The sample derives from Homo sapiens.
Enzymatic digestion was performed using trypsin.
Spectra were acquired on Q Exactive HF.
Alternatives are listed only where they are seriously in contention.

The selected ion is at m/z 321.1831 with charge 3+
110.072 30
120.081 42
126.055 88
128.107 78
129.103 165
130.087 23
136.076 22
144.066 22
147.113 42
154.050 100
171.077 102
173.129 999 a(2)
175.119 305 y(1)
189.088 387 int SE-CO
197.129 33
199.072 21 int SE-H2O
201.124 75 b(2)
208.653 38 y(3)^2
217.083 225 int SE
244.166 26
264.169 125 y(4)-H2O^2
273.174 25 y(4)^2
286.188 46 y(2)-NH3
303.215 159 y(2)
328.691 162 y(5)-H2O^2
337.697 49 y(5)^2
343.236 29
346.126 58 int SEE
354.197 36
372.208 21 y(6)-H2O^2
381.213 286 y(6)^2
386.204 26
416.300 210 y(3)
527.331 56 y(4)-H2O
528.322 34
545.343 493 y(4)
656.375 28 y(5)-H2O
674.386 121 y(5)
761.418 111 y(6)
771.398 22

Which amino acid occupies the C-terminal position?
It is arginine (R).

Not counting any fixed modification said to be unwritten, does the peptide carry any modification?
None.

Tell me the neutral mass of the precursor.
960.527 Da, i.e. (m/z − 1.00728) × 3.

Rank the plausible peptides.
SLSEEIKR
ID confidence: firm

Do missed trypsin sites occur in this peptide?
1 missed, following K7.

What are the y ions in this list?
y1, y2, y3, y4, y5 and y6.

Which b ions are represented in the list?
b2.